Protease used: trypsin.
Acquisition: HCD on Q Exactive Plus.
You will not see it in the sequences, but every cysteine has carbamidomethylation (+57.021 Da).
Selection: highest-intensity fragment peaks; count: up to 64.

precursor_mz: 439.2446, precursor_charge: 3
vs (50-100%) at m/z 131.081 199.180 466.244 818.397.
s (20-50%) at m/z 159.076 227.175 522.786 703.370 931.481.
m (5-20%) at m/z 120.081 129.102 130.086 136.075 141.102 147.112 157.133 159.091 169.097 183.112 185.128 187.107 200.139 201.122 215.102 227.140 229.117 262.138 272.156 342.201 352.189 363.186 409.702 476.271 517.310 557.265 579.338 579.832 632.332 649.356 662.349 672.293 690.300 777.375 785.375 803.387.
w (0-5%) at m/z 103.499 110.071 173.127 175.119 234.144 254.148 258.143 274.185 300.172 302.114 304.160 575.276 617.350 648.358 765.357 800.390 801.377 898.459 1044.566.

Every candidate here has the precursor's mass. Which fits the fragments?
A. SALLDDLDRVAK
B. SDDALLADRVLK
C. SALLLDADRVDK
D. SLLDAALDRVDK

C, namely SALLLDADRVDK. Matched ions (b and y): 8 for A, 2 for B, 14 for C and 5 for D.

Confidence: confident
Peaks accounted for:
- y_1-18, 129.102
- y_1-17, 130.086
- a_2, 131.081
- y_1, 147.112
- internal AL-28, 157.133
- b_2, 159.076
- internal AL, 185.128
- internal LL-28, 199.180
- internal LD-28, 201.122
- internal LL, 227.175
- internal LD, 229.117
- b_3-18, 254.148
- y_2, 262.138
- b_3, 272.156
- internal LLD, 342.201
- y_6^2, 352.189
- y_7^2, 409.702
- y_8^2, 466.244
- y_4, 517.310
- y_9^2, 522.786
- y_5, 632.332
- y_6, 703.370
- y_7-18, 800.390
- y_7-17, 801.377
- y_7, 818.397
- y_8, 931.481
- y_9, 1044.566
Further peaks fit a co-eluting peptide: VDWLTDK (2+), giving b_2 215.102, y_3 363.186, y_4 476.271, y_5 662.349, y_6 777.375